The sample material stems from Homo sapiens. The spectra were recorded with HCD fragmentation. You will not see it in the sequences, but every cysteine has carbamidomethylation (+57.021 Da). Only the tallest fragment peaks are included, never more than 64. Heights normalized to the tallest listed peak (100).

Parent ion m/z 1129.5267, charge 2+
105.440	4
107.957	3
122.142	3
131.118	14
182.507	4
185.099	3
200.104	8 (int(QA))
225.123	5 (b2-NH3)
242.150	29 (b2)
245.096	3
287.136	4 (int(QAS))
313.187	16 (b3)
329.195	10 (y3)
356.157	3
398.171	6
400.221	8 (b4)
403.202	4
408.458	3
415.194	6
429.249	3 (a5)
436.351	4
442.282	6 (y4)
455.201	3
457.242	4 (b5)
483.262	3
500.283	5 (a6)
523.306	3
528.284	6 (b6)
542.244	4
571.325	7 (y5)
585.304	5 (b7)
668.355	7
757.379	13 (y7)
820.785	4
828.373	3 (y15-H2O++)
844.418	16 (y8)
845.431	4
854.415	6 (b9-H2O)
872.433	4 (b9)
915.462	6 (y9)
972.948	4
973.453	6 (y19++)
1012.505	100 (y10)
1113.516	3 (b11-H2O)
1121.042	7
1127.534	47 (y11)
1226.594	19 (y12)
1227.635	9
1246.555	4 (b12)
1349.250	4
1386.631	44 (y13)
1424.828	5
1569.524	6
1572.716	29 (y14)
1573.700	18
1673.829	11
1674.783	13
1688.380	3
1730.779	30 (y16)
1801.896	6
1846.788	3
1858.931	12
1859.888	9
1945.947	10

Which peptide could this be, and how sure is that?
LQASGAGTWCVDPASGEELRPG
Confidence: high, 99%
Next best: none

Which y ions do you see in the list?
y3, y4, y5, y7, y8, y9, y10, y11, y12, y13, y14, y16 and y19.

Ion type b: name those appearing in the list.
b2, b3, b4, b5, b6, b7, b9 and b12.